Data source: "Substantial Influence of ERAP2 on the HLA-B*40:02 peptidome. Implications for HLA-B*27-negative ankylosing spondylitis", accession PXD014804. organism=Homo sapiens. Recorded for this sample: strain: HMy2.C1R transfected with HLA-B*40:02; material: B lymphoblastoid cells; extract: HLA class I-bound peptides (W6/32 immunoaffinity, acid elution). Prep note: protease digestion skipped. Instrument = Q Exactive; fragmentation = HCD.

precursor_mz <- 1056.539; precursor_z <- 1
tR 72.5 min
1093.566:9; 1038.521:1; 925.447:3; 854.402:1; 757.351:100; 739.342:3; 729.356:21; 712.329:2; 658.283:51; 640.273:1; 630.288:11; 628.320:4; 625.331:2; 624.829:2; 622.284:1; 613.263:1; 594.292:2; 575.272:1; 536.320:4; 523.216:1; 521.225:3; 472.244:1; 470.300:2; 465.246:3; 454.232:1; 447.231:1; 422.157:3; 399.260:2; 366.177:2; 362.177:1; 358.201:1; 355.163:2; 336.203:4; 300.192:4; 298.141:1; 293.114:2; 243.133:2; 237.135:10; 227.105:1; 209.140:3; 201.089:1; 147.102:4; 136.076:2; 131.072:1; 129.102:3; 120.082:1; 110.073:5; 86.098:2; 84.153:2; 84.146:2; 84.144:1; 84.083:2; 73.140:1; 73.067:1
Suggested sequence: YEEVHVPAL (99%)
Modified residues: none; Calculated monoisotopic mass: 1055.5288 Da; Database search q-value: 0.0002; Source protein: U5 small nuclear ribonucleoprotein 200 kDa helicase (SNRNP200, O75643); Location: 442-450; Species: Homo sapiens; Observed mass: 1055.532 Da; Order not shown by the fragments: Y1-E2
Peak annotations: 86.098 imm. L/I | 110.073 imm. H | 136.076 imm. Y | 209.140 internal VH-CO | 237.135 internal VH | 293.114 b(2) | 300.192 y(3) | 336.203 internal VHV | 366.177 internal EVH | 399.260 y(4) | 422.157 b(3) | 465.246 internal EVHV | 521.225 b(4) | 536.320 y(5) | 630.288 a(5) | 640.273 b(5)-H2O | 658.283 b(5) | 729.356 a(6) | 739.342 b(6)-H2O | 757.351 b(6) | 854.402 b(7) | 925.447 b(8) | 1038.521 p-H2O